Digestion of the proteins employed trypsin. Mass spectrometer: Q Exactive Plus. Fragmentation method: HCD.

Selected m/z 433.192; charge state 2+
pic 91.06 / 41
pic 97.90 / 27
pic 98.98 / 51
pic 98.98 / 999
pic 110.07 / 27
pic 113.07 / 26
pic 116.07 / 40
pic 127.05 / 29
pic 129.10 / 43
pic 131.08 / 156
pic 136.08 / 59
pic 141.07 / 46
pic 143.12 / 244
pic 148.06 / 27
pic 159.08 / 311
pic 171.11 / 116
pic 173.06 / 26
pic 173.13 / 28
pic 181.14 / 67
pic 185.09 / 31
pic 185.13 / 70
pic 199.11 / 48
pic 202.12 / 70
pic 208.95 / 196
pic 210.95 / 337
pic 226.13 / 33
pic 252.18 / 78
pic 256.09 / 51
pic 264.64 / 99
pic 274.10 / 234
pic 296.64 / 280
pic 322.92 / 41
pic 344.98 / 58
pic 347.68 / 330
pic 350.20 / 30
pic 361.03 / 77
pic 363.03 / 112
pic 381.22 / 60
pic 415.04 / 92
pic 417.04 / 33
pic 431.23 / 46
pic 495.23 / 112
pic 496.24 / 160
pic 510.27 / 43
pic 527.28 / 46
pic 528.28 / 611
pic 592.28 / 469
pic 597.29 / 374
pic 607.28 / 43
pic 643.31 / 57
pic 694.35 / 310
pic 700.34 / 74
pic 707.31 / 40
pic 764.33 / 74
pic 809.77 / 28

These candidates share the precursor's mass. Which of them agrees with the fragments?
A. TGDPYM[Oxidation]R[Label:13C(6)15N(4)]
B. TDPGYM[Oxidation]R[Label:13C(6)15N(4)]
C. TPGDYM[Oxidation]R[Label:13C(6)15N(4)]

A

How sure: 99%
Peak labels:
| m/z | ion |
|---|---|
| 131.08 | a2+ |
| 136.08 | immonium Y |
| 141.07 | b2-H2O+ |
| 159.08 | b2+ |
| 185.13 | y1+ |
| 256.09 | b3-H2O+ |
| 264.64 | y4-CH4SO++ |
| 274.10 | b3+ |
| 296.64 | y4++ |
| 431.23 | y3-CH4SO+ |
| 495.23 | y3+ |
| 528.28 | y4-CH4SO+ |
| 592.28 | y4+ |
| 707.31 | y5+ |
| 764.33 | y6+ |